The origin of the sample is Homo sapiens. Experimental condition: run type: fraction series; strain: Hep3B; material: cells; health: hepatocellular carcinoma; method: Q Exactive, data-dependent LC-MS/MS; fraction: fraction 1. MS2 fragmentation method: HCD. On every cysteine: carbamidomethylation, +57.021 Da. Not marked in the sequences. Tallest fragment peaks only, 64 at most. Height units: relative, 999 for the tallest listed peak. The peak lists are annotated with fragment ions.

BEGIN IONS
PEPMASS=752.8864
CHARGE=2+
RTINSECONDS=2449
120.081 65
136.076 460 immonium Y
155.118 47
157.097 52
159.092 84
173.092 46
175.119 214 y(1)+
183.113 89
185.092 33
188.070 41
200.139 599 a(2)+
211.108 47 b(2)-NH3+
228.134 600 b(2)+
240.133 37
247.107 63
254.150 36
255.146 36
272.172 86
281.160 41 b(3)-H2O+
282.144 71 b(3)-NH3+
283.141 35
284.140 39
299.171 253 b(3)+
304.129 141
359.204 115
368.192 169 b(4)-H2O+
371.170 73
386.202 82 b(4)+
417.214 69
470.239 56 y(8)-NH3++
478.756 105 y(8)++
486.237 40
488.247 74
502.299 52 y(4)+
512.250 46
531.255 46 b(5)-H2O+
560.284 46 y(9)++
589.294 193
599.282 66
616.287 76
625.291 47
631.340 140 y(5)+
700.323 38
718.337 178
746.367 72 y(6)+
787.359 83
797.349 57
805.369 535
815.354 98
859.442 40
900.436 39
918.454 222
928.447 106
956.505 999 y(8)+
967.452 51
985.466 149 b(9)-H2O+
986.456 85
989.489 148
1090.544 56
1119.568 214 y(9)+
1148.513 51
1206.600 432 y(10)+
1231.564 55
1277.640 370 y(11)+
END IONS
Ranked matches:
1. NLASYPIDELVDR, 0.99
Modified residues: none
Theoretical neutral mass: 1503.7569 Da
Error: +0.9 ppm
Intensity explained: 59%
Bonds covered: 8 of 12
Source protein: Threonylcarbamoyladenosine tRNA methylthiotransferase (CDKAL1, Q5VV42)
Location: 229-241
Organism: Homo sapiens